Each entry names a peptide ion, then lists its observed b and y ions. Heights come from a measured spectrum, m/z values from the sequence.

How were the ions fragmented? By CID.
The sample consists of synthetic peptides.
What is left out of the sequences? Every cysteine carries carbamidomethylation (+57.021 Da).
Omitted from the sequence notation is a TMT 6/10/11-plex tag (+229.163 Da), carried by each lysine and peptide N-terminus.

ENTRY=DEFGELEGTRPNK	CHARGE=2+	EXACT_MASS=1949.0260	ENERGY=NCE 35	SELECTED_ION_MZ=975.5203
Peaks
345.1971; 12 "b1+"
376.2757; 5 "y1+"
451.2745; 5 "y6++"
474.2397; 14 "b2+"
572.3378; 7 "y8++"
587.3714; 24 "y3+"
621.3082; 7 "b3+"
665.3698; 2 "y10++"
678.3297; 7 "b4+"
682.3382; 4 "b10++"
730.8646; 2 "b11++"
738.9041; 21 "y11++"
743.4725; 5 "y4+"
787.8860; 15 "b12++"
803.4254; 100 "y12++"
807.3722; 32 "b5+"
844.5202; 4 "y5+"
901.5417; 55 "y6+"
920.4563; 15 "b6+"
1030.5842; 11 "y7+"
1049.4989; 37 "b7+"
1106.5204; 4 "b8+"
1143.6683; 22 "y8+"
1207.5680; 3 "b9+"
1272.7109; 3 "y9+"
1329.7324; 14 "y10+"
1363.6691; 11 "b10+"
1476.8008; 11 "y11+"
1574.7648; 2 "b12+"
1605.8434; 8 "y12+"
//

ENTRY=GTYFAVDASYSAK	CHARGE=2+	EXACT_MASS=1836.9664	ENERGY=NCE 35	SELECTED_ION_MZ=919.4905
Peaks
287.1917; 2 "b1+"
376.2757; 16 "y1+"
388.2393; 7 "b2+"
447.3128; 9 "y2+"
534.3448; 17 "y3+"
551.3027; 19 "b3+"
697.4082; 17 "y4+"
698.3711; 36 "b4+"
725.8744; 1 "y11++"
769.4082; 42 "b5+"
784.4402; 22 "y5+"
855.4774; 98 "y6+"
868.4766; 31 "b6+"
970.5043; 42 "y7+"
983.5035; 100 "b7+"
1054.5406; 17 "b8+"
1069.5728; 25 "y8+"
1140.6099; 30 "y9+"
1141.5728; 15 "b9+"
1287.6782; 21 "y10+"
1304.6360; 4 "b10+"
1391.6681; 7 "b11+"
1450.7416; 9 "y11+"
1462.7052; 5 "b12+"
1551.7892; 4 "y12+"
//

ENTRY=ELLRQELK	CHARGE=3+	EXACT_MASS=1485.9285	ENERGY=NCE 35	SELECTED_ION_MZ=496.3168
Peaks
188.6415; 3 "y1++"
245.1835; 1 "y2++"
359.2128; 26 "b1+"
371.2447; 100 "b4++"
373.7341; 2 "y4++"
376.2757; 88 "y1+"
435.2740; 23 "b5++"
451.7847; 8 "y5++"
472.2969; 46 "b2+"
489.3598; 85 "y2+"
499.7953; 18 "b6++"
508.3267; 12 "y6++"
556.3373; 23 "b7++"
564.8687; 93 "y7++"
585.3809; 53 "b3+"
618.4024; 32 "y3+"
741.4821; 4 "b4+"
746.4610; 42 "y4+"
998.5832; 1 "b6+"
1111.6672; 1 "b7+"
//

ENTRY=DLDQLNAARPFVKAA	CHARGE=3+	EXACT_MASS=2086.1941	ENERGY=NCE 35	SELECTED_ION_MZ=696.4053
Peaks
345.1971; 11 "b1+"
431.2734; 1 "y6++"
458.2812; 5 "b2+"
509.3240; 2 "y7++"
518.3500; 7 "y3+"
544.8425; 3 "y8++"
573.3082; 55 "b3+"
580.3611; 7 "y9++"
613.8382; 31 "b9++"
617.4184; 5 "y4+"
637.3826; 9 "y10++"
701.3668; 12 "b4+"
735.8987; 3 "b11++"
757.9539; 100 "y12++"
764.4868; 3 "y5+"
785.4330; 2 "b12++"
814.4508; 8 "b5+"
815.4673; 10 "y13++"
861.5396; 41 "y6+"
872.0094; 28 "y14++"
928.4937; 7 "b6+"
999.5308; 5 "b7+"
1070.5680; 4 "b8+"
1088.6777; 2 "y8+"
//

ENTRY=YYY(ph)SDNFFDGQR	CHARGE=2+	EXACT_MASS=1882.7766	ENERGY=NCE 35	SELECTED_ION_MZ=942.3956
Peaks
303.1775; 1 "y2+"
360.1990; 75 "y3+"
385.1850; 1 "y6++"
393.2336; 13 "b1+"
475.2259; 8 "y4+"
499.7200; 11 "y8++"
543.2360; 2 "y9++"
556.2969; 15 "b2+"
622.2944; 25 "y5+"
664.7508; 3 "y10++"
746.2825; 2 "y11++"
769.3628; 10 "y6+"
799.3265; 12 "b3+"
883.4057; 99 "y7+"
886.3586; 14 "b4+"
998.4326; 5 "y8+"
1001.3855; 98 "b5+"
1085.4647; 10 "y9+"
1115.4285; 17 "b6+"
1262.4968; 16 "b7+"
1328.4943; 7 "y10+"
1409.5653; 17 "b8+"
1491.5576; 18 "y11+"
1524.5922; 100 "b9+"
1581.6136; 4 "b10+"
1709.6722; 5 "b11+"
//

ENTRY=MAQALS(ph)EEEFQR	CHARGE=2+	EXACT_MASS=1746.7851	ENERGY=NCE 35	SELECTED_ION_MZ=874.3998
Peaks
303.1775; 9 "y2+"
361.2107; 18 "b1+"
419.1905; 1 "y6++"
432.2478; 26 "b2+"
450.2459; 29 "y3+"
559.2317; 8 "y8++"
560.3064; 47 "b3+"
579.2885; 37 "y4+"
594.7502; 7 "y9++"
631.3435; 28 "b4+"
658.7795; 21 "y10++"
694.2981; 15 "y11++"
708.3311; 48 "y5+"
744.4276; 57 "b5+"
837.3737; 100 "y6+"
911.4259; 6 "b6+"
1004.3721; 20 "y7+"
1040.4685; 13 "b7+"
1117.4562; 9 "y8+"
1169.5111; 21 "b8+"
1188.4933; 25 "y9+"
1298.5537; 24 "b9+"
1316.5519; 3 "y10+"
1387.5890; 12 "y11+"
1445.6221; 7 "b10+"
1573.6807; 14 "b11+"
//

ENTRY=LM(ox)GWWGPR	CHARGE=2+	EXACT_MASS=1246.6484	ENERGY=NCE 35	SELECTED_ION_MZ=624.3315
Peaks
272.1717; 16 "y2+"
329.1932; 30 "y3+"
343.2543; 89 "b1+"
453.2080; 1 "y7++"
490.2897; 24 "b2+"
515.2725; 28 "y4+"
547.3112; 18 "b3+"
701.3518; 11 "y5+"
733.3904; 66 "b4+"
758.3733; 56 "y6+"
905.4087; 69 "y7+"
919.4698; 100 "b5+"
976.4912; 70 "b6+"
1073.5439; 19 "b7+"
//

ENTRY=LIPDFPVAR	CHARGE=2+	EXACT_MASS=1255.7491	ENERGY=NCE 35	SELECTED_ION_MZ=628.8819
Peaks
343.2543; 19 "b1+"
442.2773; 2 "y4+"
456.3383; 26 "b2+"
457.7584; 6 "y8++"
589.3456; 100 "y5+"
668.4180; 81 "b4+"
801.4254; 21 "y7+"
815.4865; 7 "b5+"
914.5094; 7 "y8+"
1011.6076; 2 "b7+"
1082.6448; 3 "b8+"
//